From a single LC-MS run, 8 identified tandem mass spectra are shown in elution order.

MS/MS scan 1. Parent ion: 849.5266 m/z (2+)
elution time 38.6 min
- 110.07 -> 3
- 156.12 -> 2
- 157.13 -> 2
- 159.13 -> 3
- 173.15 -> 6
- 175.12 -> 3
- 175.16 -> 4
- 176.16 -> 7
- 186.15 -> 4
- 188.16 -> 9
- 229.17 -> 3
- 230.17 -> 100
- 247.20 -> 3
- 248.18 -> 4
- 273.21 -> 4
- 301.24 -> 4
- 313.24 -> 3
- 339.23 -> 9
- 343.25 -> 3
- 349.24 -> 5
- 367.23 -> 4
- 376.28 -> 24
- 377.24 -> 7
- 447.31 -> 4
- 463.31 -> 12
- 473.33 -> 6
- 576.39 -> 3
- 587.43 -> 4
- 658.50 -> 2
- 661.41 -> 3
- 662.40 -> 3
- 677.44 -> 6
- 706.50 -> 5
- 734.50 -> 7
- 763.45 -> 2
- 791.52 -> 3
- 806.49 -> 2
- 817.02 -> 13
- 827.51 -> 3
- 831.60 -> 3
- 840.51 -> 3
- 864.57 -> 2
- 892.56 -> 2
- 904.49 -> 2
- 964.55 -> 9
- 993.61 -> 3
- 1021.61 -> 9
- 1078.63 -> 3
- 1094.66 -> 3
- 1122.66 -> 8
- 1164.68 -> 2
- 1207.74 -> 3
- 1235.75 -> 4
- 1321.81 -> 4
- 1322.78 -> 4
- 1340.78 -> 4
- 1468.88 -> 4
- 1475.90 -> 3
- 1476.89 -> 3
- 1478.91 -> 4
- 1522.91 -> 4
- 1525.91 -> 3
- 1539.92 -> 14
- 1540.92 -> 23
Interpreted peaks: y1 = 376.28, y2 = 463.31, y3 = 576.39, y4 = 677.44, y5 = 806.49, y7 = 964.55, y8 = 1321.81, y8 2+ = 661.41, b1 = 377.24, b2 = 734.50, b3 = 791.52, b4 = 892.56, b5 = 1021.61, b6 = 1122.66, b7 = 1235.75, b8 = 1322.78, a1 = 349.24, a2 = 706.50, a4 = 864.57, a5 = 993.61, a6 = 1094.66, a7 = 1207.74, parent-H2O 2+ = 840.51, whole tag = 230.17
Top hit: [TMT6plex]-FK[TMT6plex]GTETISK[TMT6plex]
ID confidence: 0.99
Monoisotopic mass: 1697.0332 Da; Observed mass: 1697.039 Da

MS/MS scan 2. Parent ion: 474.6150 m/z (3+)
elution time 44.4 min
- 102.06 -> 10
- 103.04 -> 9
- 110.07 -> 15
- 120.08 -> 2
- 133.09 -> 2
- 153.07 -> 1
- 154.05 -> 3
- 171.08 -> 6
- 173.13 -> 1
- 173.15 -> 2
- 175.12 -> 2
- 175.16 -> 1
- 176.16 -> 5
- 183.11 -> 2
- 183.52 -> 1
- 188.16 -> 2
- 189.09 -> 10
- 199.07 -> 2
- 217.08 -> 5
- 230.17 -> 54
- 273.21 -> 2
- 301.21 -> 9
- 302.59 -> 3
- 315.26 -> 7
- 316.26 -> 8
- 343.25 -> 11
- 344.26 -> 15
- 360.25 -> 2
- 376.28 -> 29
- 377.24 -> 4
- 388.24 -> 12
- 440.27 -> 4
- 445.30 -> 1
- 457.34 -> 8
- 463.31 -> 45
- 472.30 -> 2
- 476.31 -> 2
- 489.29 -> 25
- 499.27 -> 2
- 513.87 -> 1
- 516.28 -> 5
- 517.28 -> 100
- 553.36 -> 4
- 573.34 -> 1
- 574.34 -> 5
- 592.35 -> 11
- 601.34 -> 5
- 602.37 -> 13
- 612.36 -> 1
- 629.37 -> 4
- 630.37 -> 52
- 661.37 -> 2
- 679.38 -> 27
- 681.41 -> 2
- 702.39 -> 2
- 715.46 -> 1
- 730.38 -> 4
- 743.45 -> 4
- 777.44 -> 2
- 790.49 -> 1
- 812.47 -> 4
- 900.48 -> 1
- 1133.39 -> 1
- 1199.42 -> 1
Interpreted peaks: y1 = 376.28, y2 = 463.31, y3 = 592.35, y4 = 679.38, b1 = 301.21, b2 = 388.24, b3 = 517.28, b4 = 630.37, b5 = 743.45, y2-H2O = 445.30, y3-H2O = 574.34, y4-H2O = 661.37, b3-H2O = 499.27, b4-H2O = 612.36, b6-H2O = 812.47, a1 = 273.21, a2 = 360.25, a3 = 489.29, a4 = 602.37, a5 = 715.46, internal SE-CO = 189.09, internal SE-H2O = 199.07, internal SE = 217.08, immonium E = 102.06, whole tag = 230.17
Top hit: [TMT6plex]-ASELISESK[TMT6plex]
ID confidence: 0.99
Monoisotopic mass: 1420.8179 Da; Observed mass: 1420.823 Da

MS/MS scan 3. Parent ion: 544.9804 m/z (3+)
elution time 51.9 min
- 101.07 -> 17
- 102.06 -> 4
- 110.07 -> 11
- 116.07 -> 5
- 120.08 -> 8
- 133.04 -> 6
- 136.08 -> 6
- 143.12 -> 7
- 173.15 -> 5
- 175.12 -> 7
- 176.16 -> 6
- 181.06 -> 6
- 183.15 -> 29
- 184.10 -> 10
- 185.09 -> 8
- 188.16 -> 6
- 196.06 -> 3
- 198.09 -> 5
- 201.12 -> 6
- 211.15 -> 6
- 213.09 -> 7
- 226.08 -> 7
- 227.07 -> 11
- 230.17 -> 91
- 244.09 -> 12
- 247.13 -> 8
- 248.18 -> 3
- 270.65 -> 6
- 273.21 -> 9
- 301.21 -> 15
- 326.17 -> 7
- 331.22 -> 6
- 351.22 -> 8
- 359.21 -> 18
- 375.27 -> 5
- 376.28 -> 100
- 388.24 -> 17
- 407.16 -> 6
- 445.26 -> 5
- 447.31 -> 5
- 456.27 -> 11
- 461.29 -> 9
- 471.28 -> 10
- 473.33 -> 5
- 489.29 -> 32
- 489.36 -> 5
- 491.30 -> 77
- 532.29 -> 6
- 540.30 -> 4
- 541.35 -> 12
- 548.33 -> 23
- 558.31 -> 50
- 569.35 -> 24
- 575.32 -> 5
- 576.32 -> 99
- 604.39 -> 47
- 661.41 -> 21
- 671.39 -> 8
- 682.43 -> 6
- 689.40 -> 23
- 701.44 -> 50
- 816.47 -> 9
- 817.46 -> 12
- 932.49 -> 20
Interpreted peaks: y1 = 376.28, y2 = 491.30, y3 = 604.39, y4 = 701.44, y4 2+ = 351.22, y5 = 816.47, b1 = 301.21, b2 = 388.24, b3 = 489.29, b4 = 576.32, b5 = 689.40, b6 = 817.46, b7 = 932.49, b3-H2O = 471.28, b4-H2O = 558.31, b5-H2O = 671.39, a1 = 273.21, a3 = 461.29, a4 = 548.33, a5 = 661.41, internal PL-CO = 183.15, internal DP-CO = 185.09, internal SL = 201.12, internal PL = 211.15, internal DP = 213.09, internal QD = 244.09, internal DPL = 326.17, immonium Q = 101.07, whole tag = 230.17
Top hit: [TMT6plex]-ASTSLQDPLDK[TMT6plex]
ID confidence: 0.99
Monoisotopic mass: 1631.9136 Da; Observed mass: 1631.919 Da

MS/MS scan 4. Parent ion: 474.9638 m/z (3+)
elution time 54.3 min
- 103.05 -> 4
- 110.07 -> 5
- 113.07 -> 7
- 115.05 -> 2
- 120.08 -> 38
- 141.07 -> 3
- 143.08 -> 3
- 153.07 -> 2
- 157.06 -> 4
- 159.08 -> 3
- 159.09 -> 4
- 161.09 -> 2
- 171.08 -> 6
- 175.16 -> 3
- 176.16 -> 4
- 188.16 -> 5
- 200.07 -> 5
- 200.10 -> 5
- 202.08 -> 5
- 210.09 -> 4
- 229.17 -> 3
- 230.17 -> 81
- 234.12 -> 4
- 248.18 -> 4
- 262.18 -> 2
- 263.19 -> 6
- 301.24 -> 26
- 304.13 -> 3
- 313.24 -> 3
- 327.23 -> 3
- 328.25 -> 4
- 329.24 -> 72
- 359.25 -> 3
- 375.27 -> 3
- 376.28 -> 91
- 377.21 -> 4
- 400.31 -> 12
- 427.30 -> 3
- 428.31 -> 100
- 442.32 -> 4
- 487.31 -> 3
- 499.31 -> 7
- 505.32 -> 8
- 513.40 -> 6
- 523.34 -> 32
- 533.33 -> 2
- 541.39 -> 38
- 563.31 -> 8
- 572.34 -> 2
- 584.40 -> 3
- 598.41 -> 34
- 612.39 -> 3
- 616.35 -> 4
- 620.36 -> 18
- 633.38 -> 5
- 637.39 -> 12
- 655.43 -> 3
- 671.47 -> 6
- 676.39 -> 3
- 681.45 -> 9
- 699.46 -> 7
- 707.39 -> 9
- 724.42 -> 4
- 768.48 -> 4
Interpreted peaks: y1 = 376.28, y2 = 523.34, y3 = 637.39, y4 = 724.42, b1 = 329.24, b2 = 428.31, b3 = 541.39, b4 = 598.41, b5 = 699.46, y1-NH3 = 359.25, y3-NH3 = 620.36, y4-NH3 = 707.39, b5-H2O = 681.45, b6-H2O = 768.48, a1 = 301.24, a2 = 400.31, a3 = 513.40, a5 = 671.47, internal GT-H2O = 141.07, internal GT = 159.08, internal SN = 202.08, immonium F = 120.08, whole tag = 230.17
Top hit: [TMT6plex]-VVLGTSNFK[TMT6plex]
ID confidence: 0.99
Monoisotopic mass: 1421.8648 Da; Observed mass: 1421.870 Da

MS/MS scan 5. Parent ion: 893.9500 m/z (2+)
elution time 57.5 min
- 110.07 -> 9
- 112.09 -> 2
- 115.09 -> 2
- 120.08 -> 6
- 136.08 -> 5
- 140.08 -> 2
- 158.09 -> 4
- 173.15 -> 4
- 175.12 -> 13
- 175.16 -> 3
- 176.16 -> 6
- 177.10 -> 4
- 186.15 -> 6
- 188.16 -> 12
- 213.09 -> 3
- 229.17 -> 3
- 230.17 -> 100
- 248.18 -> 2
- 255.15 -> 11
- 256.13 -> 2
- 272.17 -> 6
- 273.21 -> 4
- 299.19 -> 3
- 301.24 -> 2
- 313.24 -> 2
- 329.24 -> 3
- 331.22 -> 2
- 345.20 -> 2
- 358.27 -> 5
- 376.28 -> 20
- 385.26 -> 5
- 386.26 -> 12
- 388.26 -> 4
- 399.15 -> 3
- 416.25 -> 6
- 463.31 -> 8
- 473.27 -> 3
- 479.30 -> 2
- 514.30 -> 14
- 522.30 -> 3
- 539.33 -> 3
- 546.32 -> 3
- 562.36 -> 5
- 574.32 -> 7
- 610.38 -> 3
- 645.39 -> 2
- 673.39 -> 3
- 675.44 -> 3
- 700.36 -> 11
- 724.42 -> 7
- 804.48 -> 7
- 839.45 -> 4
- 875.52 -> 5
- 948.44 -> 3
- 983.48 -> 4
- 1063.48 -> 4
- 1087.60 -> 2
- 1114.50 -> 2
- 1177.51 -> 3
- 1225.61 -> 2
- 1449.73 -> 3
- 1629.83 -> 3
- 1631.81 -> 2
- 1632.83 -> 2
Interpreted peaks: y1 = 376.28, y2 = 463.31, y3 = 610.38, y4 = 724.42, y5 = 839.45, y7 = 1114.50, b1 = 416.25, b2 = 473.27, b3 = 574.32, b4 = 673.39, b6 = 948.44, b7 = 1063.48, b8 = 1177.51, y1-H2O = 358.27, a1 = 388.26, a3 = 546.32, a4 = 645.39, immonium F = 120.08, whole tag = 230.17
Top hit: [TMT6plex]-WGTVC[Carbamidomethyl]DDNFSK[TMT6plex]
ID confidence: 0.99
Monoisotopic mass: 1785.8762 Da; Observed mass: 1785.885 Da

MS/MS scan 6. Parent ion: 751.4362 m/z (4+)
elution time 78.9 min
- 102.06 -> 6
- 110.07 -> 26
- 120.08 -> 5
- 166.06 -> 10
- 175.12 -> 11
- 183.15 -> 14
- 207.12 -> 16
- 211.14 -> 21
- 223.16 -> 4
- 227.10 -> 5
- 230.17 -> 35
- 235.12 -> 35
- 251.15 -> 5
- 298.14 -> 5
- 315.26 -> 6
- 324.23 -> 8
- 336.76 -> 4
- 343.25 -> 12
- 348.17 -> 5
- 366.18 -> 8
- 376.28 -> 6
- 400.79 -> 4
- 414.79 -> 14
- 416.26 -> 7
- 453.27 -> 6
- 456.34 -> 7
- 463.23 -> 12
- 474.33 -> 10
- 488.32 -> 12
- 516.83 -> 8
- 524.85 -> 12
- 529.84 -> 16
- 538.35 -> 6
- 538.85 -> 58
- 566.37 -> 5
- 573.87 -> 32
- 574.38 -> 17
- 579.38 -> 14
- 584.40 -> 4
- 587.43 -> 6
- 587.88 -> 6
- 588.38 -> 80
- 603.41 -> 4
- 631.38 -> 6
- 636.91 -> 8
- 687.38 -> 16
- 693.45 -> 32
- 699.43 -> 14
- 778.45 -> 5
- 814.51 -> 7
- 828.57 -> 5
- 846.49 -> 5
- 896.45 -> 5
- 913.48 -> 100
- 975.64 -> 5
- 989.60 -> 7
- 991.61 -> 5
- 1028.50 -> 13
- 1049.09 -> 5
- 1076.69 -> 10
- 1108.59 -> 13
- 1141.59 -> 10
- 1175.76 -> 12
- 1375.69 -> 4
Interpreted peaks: y1 = 175.12, y3 = 416.26, y6 = 687.38, y8 = 913.48, y9 = 1028.50, y10 = 1141.59, y12 = 1375.69, b1 = 587.43, b3 = 828.57, b3 2+ = 414.79, b4 = 975.64, b4 2+ = 488.32, b5 = 1076.69, b5 2+ = 538.85, b6 = 1175.76, b6 2+ = 588.38, b7 2+ = 636.91, b8 2+ = 693.45, b10 2+ = 814.51, y8-NH3 = 896.45, b5-H2O 2+ = 529.84, b6-H2O 2+ = 579.38, internal PL-CO = 183.15, internal PH-CO = 207.12, internal PL = 211.14, internal HL-CO = 223.16, internal EP = 227.10, internal PH = 235.12, internal HL = 251.15, internal PEA = 298.14, internal PLL = 324.23, internal HLD = 366.18, internal PLLE = 453.27, internal PHLD = 463.23, immonium E = 102.06, immonium H = 110.07, immonium F = 120.08, whole tag = 230.17
Top hit: [TMT6plex]-K[TMT6plex]IQFTVPLLEPHLDPEAAEQIR
ID confidence: 0.99
Monoisotopic mass: 3001.7006 Da; Observed mass: 3001.716 Da

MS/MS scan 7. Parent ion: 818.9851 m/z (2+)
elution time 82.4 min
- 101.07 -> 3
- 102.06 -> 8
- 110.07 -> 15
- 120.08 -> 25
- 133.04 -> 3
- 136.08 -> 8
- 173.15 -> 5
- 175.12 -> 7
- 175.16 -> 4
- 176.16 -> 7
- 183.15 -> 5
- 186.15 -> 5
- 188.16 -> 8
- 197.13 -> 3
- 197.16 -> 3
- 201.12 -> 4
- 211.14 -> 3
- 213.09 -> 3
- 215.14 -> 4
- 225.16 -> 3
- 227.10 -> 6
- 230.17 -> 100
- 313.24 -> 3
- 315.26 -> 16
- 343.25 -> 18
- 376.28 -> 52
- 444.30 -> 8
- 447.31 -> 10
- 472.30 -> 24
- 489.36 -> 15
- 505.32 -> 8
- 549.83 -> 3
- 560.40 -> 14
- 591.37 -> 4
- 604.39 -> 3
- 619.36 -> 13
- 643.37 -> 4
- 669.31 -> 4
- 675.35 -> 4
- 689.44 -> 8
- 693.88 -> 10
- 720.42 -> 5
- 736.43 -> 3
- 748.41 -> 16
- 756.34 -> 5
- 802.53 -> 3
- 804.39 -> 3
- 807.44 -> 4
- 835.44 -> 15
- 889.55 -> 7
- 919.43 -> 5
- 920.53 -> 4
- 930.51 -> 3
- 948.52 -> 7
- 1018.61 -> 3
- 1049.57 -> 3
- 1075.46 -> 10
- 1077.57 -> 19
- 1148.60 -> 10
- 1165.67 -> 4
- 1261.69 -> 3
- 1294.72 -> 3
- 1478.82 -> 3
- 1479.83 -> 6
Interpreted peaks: y1 = 376.28, y2 = 489.36, y3 = 560.40, y4 = 689.44, y5 = 802.53, y6 = 889.55, y7 = 1018.61, y8 = 1165.67, y9 = 1294.72, b1 = 343.25, b2 = 472.30, b3 = 619.36, b4 = 748.41, b5 = 835.44, b6 = 948.52, b7 = 1077.57, b8 = 1148.60, b9 = 1261.69, b6-H2O = 930.51, a1 = 315.26, a2 = 444.30, a3 = 591.37, a4 = 720.42, a5 = 807.44, a6 = 920.53, a7 = 1049.57, internal SL = 201.12, immonium E = 102.06, immonium F = 120.08, whole tag = 230.17
Top hit: [TMT6plex]-LEFESLEALK[TMT6plex]
ID confidence: 0.99
Monoisotopic mass: 1635.9489 Da; Observed mass: 1635.956 Da

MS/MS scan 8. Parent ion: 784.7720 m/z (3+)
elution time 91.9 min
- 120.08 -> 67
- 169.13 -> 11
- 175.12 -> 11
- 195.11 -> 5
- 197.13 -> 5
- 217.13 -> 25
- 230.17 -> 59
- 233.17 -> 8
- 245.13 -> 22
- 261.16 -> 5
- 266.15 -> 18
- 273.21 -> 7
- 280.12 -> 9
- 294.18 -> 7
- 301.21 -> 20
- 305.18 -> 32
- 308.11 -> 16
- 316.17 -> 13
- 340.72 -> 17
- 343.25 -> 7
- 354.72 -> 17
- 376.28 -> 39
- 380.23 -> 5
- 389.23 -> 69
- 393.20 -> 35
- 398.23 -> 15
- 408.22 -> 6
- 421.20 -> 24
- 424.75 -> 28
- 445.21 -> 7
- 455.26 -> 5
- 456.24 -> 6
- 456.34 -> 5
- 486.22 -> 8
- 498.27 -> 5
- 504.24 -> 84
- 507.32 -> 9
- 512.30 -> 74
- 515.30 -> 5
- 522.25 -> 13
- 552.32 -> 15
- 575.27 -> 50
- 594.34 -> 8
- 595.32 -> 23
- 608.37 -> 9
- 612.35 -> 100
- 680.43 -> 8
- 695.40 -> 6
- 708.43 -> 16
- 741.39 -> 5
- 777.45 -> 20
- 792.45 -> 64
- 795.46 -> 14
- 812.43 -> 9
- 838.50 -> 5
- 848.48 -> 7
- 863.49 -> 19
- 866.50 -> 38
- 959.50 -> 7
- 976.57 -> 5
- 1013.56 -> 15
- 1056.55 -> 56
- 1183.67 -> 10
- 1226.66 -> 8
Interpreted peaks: y1 = 175.12, y5 = 515.30, y6 = 612.35, y7 = 741.39, y8 = 812.43, y9 = 959.50, y10 = 1056.55, y12 = 1226.66, b1 = 301.21, b4 = 512.30, b6 = 708.43, b7 = 795.46, b8 = 866.50, b9 = 1013.56, b11 = 1183.67, y5-NH3 = 498.27, y6-H2O = 594.34, y6-NH3 = 595.32, b7-H2O = 777.45, b8-H2O = 848.48, a1 = 273.21, a6 = 680.43, a8 = 838.50, internal PV-CO = 169.13, internal PP = 195.11, internal PV = 197.13, internal PF-CO = 217.13, internal FL-CO = 233.17, internal PF = 245.13, internal FL = 261.16, internal PPV = 294.18, internal PFA = 316.17, internal PGGPV = 408.22, internal PFAE = 445.21, immonium F = 120.08, whole tag = 230.17
Top hit: [TMT6plex]-APGGPVSAFLGIPFAEPPVGSR
ID confidence: 0.99
Monoisotopic mass: 2351.2841 Da; Observed mass: 2351.294 Da

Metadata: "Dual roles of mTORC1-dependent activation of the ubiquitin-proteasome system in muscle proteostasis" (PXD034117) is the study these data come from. organism=Mus musculus. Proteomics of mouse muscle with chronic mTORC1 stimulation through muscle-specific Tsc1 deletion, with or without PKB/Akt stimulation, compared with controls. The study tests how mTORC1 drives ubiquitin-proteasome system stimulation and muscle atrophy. Recorded for this sample: material: skeletal muscle. Protein cleavage by trypsin. The instrument in this experiment was Q Exactive HF.